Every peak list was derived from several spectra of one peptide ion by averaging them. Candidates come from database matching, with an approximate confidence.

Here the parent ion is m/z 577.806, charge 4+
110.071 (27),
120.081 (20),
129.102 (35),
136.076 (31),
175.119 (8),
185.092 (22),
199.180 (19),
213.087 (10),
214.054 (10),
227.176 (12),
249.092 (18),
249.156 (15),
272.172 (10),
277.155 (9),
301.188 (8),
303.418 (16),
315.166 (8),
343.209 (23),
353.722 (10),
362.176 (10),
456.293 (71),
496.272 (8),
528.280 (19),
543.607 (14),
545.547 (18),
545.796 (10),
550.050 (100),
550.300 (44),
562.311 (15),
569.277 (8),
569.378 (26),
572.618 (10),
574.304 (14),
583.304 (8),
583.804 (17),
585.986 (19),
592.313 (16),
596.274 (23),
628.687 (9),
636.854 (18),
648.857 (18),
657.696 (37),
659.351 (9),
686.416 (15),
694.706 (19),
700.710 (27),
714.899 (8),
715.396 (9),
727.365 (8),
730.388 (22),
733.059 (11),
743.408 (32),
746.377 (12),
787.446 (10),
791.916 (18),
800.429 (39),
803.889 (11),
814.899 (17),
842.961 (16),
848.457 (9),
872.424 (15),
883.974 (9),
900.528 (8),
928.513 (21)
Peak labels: y3 +GPK = 301.19 | y6 +MQV = 659.35 | y7 +K = 787.45 | y8 +L = 900.53 | y11++ +DEK = 636.85 | y13++ +GV = 714.90 | y14++ +G = 743.41 | y15++ +N = 800.43 | b2 +TM(ox) = 249.09 | b3 +L = 362.18 | b5 +YA = 596.27 | y1-H2O = 129.10 | y15-NH3++ = 791.92 | y16-NH3++ = 848.46 | y17-NH3++ = 883.97 | b2-CH4SO = 185.09 | Imm-Y = 136.08 | y13++ iso1 = 715.40
Candidates, best first: {"TM(ox)LYAINGGVDEKLKMQVGPK": "99%"}
Molecular formula: C101H170N26O31S2 | Theoretical neutral mass: 2307.1967 Da | Intensity explained: 27%

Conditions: The specimen is from Escherichia coli. The spectra were recorded with HCD fragmentation.